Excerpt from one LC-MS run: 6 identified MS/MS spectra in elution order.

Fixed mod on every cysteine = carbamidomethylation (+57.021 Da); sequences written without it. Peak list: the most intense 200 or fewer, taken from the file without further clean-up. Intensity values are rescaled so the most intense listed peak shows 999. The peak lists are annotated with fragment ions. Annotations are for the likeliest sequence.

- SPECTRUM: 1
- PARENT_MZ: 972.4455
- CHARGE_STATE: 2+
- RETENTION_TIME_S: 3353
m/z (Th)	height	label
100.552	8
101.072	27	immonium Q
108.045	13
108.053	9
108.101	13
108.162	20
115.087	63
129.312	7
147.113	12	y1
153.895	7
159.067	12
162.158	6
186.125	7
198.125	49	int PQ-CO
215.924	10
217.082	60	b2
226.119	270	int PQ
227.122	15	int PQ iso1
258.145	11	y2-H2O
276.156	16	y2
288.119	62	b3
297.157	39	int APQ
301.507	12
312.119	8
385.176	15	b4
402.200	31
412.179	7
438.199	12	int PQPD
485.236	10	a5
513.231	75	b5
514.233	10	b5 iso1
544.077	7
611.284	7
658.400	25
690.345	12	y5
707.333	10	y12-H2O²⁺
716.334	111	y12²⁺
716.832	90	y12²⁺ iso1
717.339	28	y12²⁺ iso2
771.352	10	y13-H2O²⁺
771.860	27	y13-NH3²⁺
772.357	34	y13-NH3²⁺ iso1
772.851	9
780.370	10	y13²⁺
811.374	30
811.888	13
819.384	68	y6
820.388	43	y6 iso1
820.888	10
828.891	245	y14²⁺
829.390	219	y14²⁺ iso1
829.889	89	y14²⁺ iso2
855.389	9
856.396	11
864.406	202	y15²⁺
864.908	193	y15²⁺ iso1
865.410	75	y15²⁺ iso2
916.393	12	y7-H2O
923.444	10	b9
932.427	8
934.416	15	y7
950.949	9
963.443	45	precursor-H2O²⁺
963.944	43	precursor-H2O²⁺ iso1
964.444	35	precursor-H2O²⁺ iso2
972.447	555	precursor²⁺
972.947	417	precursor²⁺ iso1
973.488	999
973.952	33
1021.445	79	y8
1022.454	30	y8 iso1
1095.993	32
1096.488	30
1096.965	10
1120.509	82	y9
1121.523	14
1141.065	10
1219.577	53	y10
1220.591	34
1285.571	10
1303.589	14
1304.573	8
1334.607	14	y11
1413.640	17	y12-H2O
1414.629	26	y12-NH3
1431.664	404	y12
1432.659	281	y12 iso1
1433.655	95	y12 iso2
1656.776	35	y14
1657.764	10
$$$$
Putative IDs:
* TDAPQPDVVSDEREEEK	near certain, 99%
Precursor mass error: +0.4 ppm

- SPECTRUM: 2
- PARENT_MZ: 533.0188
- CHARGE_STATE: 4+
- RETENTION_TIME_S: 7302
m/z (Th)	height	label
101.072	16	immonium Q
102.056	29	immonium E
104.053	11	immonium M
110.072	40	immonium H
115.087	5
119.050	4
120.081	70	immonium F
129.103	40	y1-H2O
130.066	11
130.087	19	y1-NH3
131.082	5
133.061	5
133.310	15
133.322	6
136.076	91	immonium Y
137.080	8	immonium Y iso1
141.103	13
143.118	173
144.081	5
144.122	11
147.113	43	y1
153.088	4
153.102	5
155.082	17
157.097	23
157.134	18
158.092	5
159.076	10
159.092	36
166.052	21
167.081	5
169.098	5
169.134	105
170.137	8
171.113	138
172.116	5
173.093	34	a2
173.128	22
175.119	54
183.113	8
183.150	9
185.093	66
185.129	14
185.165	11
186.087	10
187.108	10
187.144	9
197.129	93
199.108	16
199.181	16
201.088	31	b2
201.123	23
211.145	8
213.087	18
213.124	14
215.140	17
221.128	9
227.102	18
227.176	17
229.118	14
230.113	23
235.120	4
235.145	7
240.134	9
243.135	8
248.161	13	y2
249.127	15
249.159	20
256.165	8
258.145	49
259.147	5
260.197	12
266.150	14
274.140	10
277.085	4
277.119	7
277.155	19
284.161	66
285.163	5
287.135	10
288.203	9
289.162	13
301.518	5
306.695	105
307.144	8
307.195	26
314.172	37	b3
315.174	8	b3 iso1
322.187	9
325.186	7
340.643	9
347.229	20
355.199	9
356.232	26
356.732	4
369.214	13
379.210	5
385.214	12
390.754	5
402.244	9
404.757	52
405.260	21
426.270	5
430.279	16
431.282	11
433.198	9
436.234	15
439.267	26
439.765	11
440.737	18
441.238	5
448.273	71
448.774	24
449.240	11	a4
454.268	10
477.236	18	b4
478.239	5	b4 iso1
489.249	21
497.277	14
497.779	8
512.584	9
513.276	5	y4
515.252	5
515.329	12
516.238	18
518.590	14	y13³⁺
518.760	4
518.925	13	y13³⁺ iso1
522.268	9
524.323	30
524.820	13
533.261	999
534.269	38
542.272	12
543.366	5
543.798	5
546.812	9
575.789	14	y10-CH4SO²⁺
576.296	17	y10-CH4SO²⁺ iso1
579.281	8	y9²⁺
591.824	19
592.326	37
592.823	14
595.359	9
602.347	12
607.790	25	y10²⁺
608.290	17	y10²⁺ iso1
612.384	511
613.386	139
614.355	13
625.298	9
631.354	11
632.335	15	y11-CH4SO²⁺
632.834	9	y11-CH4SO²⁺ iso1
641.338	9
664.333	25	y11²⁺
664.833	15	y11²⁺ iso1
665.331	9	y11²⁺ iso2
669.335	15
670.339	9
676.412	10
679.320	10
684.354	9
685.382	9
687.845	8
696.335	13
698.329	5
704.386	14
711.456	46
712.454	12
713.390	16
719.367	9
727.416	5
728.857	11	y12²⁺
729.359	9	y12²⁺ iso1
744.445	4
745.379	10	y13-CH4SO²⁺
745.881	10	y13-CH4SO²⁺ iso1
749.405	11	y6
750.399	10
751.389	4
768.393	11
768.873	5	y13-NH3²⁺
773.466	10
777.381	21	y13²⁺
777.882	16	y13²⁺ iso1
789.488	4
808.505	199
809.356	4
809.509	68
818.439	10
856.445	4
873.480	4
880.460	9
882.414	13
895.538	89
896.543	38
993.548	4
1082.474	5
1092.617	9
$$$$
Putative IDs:
* AEIYVPELGM[Oxidation]NFHVQHTK	near certain, 99%
Precursor mass error: +2.3 ppm
Species: Gallus gallus

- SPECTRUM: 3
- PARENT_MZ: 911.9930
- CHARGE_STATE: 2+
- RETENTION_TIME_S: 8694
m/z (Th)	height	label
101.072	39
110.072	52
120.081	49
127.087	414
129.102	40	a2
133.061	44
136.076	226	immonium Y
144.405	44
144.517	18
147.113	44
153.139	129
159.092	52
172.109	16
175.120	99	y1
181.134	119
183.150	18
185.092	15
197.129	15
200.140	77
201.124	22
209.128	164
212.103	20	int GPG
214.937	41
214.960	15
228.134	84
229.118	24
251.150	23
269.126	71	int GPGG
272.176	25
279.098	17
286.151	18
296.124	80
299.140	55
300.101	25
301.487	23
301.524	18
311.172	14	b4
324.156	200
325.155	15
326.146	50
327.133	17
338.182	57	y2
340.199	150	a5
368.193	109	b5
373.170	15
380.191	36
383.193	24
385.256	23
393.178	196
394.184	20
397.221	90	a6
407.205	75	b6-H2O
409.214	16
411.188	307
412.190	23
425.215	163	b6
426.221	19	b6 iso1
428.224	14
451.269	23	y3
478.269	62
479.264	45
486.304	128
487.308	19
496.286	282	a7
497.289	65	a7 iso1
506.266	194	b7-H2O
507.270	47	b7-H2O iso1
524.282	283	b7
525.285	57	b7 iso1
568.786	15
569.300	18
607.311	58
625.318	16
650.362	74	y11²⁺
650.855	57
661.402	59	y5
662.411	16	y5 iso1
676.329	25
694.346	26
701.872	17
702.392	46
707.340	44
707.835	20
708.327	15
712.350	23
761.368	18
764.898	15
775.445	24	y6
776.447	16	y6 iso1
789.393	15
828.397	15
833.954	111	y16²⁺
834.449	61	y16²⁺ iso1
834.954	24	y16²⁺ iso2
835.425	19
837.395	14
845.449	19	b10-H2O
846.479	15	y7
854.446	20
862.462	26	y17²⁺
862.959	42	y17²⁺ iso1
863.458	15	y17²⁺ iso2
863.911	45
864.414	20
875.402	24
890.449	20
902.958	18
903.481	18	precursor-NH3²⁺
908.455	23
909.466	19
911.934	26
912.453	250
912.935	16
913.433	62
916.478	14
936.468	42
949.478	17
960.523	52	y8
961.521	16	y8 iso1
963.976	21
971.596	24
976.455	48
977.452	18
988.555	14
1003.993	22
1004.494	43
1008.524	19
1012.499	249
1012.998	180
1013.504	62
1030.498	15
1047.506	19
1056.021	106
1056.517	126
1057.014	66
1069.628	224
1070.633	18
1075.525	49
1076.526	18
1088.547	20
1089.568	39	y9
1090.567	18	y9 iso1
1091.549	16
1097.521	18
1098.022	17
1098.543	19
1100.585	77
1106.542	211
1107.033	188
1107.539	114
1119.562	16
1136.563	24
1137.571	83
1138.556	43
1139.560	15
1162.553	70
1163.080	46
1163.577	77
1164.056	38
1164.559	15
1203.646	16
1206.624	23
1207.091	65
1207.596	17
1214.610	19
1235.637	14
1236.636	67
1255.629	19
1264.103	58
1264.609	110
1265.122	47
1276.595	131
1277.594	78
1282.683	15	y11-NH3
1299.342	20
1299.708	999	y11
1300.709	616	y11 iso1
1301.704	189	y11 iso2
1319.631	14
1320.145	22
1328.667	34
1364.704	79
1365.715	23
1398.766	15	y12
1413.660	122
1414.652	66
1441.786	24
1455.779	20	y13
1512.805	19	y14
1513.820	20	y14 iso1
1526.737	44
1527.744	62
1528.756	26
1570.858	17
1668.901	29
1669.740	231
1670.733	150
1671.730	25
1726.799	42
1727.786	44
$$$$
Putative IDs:
* VGPGGGVPLENANPLIYR	near certain, 99%
Precursor mass error: -1.3 ppm
Species: Gallus gallus

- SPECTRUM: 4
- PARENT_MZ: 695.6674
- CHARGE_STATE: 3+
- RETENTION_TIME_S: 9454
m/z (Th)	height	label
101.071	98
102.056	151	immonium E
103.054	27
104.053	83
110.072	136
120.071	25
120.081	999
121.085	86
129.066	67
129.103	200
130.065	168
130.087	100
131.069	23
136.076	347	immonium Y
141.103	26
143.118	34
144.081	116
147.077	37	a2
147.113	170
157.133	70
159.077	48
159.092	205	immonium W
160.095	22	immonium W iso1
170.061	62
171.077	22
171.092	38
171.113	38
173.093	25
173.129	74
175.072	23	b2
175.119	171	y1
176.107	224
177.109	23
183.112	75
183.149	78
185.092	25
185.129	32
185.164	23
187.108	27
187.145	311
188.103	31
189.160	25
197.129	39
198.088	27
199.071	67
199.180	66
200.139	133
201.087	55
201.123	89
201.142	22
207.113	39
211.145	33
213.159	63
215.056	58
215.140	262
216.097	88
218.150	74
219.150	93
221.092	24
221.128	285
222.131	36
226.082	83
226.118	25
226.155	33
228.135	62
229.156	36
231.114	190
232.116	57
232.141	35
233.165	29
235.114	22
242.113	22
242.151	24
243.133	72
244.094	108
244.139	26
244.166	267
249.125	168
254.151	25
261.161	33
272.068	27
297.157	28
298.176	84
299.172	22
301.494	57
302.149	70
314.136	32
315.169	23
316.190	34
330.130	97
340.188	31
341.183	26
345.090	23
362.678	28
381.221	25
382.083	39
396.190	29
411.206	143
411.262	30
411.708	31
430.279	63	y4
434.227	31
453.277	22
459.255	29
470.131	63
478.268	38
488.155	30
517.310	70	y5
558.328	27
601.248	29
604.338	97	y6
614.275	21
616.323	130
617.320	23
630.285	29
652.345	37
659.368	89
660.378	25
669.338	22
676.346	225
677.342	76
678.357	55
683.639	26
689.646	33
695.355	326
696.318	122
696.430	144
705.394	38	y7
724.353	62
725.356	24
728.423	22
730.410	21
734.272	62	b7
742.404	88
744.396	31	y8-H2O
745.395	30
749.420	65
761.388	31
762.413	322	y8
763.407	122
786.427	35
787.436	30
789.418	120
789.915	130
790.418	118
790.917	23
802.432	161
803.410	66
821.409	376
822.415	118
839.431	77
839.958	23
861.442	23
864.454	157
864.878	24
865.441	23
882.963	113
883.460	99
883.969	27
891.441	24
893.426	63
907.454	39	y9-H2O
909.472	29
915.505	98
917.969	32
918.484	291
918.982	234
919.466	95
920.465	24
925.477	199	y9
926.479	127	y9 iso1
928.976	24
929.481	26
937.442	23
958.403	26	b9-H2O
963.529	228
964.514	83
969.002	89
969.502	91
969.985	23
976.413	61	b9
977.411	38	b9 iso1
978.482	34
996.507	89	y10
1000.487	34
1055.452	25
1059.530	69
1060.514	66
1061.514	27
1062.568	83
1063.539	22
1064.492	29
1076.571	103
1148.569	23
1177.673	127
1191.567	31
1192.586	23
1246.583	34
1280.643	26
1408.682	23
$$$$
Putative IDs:
* SSDSGNWIEIAYGTSSGVVR	near certain, 99%
Precursor mass error: -0.3 ppm
Species: Gallus gallus

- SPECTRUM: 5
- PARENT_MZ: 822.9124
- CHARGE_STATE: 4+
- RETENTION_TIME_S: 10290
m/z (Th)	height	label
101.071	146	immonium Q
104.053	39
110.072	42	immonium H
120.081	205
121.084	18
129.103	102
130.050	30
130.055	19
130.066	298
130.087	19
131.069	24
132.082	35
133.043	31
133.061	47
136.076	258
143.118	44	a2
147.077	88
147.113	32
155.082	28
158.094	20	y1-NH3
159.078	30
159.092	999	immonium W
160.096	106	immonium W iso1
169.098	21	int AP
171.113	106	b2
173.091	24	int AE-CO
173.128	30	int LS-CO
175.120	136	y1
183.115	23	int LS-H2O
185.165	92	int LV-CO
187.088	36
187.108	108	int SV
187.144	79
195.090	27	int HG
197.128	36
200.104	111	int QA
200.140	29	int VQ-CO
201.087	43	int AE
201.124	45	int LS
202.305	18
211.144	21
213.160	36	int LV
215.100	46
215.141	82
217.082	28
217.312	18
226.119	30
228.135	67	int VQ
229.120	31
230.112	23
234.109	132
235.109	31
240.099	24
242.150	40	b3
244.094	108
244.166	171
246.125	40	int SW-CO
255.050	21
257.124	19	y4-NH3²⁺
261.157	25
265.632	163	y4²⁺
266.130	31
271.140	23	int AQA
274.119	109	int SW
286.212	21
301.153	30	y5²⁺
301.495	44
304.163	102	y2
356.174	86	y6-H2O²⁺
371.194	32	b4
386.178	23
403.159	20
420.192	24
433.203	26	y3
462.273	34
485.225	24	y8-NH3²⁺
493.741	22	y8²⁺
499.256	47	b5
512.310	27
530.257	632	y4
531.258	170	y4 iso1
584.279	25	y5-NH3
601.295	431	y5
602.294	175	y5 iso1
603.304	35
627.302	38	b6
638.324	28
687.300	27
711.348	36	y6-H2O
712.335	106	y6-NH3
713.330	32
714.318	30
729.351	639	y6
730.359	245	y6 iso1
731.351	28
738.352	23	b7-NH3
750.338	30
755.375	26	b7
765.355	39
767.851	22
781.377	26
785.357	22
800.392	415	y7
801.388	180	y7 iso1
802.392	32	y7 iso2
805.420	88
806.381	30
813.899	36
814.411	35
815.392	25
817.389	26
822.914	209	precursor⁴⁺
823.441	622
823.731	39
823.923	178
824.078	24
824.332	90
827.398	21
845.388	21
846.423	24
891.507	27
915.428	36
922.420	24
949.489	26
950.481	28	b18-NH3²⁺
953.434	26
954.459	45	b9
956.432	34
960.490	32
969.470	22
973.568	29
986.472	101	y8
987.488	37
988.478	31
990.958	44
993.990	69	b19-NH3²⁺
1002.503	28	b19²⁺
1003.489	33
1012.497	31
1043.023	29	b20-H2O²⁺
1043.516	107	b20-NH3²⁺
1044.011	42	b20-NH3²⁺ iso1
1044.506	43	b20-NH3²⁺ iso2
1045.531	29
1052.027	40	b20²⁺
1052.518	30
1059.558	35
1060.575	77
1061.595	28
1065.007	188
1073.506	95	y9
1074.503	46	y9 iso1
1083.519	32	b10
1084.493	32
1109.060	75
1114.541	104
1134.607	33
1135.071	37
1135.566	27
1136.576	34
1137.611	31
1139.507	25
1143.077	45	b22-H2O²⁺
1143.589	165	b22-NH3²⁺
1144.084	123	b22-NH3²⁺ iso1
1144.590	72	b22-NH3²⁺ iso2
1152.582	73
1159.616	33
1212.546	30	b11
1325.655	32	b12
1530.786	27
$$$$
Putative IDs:
* GLAEQQQQAEELVQLHGGSVLSWAQAPEER	near certain, 99%
Precursor mass error: +1.0 ppm
Species: Gallus gallus

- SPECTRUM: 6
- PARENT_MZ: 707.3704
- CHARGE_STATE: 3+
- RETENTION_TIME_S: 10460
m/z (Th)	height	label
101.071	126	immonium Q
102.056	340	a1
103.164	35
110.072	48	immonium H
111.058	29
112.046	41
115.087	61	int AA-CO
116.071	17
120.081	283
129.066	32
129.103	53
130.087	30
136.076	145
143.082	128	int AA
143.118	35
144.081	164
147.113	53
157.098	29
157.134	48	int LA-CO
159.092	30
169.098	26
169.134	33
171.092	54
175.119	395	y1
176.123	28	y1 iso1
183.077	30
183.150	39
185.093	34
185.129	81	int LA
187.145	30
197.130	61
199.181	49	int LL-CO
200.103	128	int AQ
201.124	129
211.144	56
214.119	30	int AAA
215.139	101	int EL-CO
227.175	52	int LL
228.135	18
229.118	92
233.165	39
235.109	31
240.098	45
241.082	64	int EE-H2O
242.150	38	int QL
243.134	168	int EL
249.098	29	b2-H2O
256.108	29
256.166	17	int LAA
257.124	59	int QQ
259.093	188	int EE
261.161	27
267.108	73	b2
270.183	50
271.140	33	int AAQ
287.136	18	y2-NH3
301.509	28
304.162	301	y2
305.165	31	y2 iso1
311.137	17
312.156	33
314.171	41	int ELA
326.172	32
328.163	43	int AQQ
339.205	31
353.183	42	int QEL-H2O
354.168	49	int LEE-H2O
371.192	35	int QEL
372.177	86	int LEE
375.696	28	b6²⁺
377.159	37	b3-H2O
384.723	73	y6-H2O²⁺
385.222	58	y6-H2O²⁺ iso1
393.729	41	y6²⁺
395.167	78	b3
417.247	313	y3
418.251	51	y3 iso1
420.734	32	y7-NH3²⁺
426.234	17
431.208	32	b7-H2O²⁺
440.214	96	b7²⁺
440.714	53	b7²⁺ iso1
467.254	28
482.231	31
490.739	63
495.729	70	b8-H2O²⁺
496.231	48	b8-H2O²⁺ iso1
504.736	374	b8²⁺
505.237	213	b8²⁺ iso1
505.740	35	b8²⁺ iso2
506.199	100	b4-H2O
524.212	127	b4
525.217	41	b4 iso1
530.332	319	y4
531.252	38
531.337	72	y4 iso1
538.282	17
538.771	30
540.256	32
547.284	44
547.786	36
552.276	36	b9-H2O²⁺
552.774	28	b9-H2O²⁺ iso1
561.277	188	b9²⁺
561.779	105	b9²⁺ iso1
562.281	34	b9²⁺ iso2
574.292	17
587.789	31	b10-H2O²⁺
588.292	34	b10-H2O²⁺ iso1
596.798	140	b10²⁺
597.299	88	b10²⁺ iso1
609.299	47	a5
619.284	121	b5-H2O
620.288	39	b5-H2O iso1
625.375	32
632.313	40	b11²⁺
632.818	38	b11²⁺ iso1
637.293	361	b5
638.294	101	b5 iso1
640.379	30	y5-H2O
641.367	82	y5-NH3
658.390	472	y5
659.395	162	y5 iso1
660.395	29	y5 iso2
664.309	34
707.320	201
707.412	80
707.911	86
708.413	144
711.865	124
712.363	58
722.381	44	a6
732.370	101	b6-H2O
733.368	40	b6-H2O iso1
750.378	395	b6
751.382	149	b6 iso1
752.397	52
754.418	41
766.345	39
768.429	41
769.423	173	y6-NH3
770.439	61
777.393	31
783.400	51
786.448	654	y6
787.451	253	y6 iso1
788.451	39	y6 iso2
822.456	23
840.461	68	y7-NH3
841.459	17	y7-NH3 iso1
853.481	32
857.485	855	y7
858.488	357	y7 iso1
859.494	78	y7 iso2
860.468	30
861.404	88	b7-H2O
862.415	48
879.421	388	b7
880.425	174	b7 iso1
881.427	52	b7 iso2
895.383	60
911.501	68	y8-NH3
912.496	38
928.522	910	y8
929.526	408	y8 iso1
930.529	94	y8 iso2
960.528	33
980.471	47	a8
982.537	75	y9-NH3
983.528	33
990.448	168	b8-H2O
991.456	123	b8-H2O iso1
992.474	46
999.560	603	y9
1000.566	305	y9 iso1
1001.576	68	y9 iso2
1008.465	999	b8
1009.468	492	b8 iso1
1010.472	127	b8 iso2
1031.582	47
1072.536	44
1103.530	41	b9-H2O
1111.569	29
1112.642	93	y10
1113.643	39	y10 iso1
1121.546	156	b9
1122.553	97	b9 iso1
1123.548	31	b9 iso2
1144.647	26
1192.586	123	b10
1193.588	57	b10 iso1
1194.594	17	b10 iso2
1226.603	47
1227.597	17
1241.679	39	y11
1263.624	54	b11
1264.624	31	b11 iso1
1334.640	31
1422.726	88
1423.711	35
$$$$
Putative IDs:
* EHQELLEELAAAQQLLER	near certain, 98%
Precursor mass error: -0.7 ppm
Species: Gallus gallus

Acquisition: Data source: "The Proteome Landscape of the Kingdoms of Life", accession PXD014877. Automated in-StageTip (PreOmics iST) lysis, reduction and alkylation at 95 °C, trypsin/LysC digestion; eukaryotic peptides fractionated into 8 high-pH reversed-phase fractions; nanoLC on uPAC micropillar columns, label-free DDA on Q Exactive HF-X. Conditions of this sample: organism: Gallus gallus; fraction: high-pH fraction 7. Enzymatic digestion was performed using trypsin. The peptide ions were fragmented by HCD.